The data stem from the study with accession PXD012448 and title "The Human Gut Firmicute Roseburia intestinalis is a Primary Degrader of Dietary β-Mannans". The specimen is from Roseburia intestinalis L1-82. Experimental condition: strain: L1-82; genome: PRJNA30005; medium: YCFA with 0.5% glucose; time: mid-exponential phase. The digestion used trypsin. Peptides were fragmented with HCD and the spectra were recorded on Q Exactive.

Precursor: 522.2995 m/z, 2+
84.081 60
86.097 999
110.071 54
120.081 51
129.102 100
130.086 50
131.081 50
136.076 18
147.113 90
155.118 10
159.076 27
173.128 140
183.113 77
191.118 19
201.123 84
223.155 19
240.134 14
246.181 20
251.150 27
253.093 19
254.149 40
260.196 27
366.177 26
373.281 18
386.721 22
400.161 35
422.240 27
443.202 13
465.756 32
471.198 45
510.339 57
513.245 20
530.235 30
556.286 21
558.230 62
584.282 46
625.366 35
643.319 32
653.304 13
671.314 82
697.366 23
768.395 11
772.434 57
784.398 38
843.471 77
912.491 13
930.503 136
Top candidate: ISAFDHILK
Match confidence: 99%
Modifications: none
Monoisotopic mass: 1042.5811 Da
Error: +3.2 ppm
Bonds covered: 8 of 8
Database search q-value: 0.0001
Taxon: Roseburia intestinalis
Neutral mass: 1042.584 Da
Order not fixed by the main ion series: none
Annotated peaks: y1 147.113, y2 260.196, y3 373.281, y4 510.339, y5 625.366, y6 772.434, y6++ 386.721, y7 843.471, y7++ 422.240, y8 930.503, y8++ 465.756, b2 201.123, b6 671.314, b7 784.398, y1-H2O 129.102, y1-NH3 130.086, y8-H2O 912.491, b2-H2O 183.113, b3-H2O 254.149, b6-H2O 653.304, a2 173.128, a6 643.319, internal SA-CO 131.081, internal SA 159.076, internal HI-CO 223.155, internal HI 251.150, internal DH 253.093, internal DHI 366.177, internal FDH 400.161, internal AFDH 471.198, internal FDHI 513.245, imm K-NH3 84.081, imm L/I 86.097, imm H 110.071, imm F 120.081